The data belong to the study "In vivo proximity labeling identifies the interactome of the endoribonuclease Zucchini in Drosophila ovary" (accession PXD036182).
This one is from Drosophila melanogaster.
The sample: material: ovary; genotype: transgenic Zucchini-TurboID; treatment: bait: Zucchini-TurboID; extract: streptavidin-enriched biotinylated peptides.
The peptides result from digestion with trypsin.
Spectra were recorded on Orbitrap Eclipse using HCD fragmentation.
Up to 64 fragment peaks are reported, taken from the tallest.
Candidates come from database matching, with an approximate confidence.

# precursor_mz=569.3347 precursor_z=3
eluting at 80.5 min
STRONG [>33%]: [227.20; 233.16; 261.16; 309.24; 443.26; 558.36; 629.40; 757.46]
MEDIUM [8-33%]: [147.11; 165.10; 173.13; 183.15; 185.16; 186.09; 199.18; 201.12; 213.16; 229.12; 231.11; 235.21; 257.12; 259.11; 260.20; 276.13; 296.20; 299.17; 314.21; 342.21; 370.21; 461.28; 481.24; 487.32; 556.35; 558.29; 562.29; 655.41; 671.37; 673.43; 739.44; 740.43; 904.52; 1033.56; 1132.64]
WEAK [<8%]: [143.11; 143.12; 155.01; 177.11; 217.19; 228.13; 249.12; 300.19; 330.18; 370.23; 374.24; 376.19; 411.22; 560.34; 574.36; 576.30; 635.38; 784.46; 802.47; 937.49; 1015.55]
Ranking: {"FIISIVEFQAANILK": 0.99}
Formula: C82H132N18O21
Calculated monoisotopic mass: 1704.9814 Da
Mass error: +0.5 ppm
Cleavages seen: 12 of 14
Species: Drosophila melanogaster
Labelled peaks:
147.11 → y1
173.13 → int IS-CO
185.16 → int IV-CO
186.09 → int AN
201.12 → int IS
213.16 → int IV
228.13 → int NI
229.12 → int VE
233.16 → a2
257.12 → int AAN
260.20 → y2
261.16 → b2
276.13 → int FQ
296.20 → int IIS-H2O
299.17 → int ANI
300.19 → int SIV
314.21 → int IIS
370.21 → int AANI
374.24 → b3
376.19 → int VEF
443.26 → b4-H2O
461.28 → b4
487.32 → y4
556.35 → b5-H2O
558.36 → y5
574.36 → b5
629.40 → y6
673.43 → b6
740.43 → y7-NH3
757.46 → y7
784.46 → b7-H2O
802.47 → b7
904.52 → y8
1015.55 → y9-H2O
1033.56 → y9
1132.64 → y10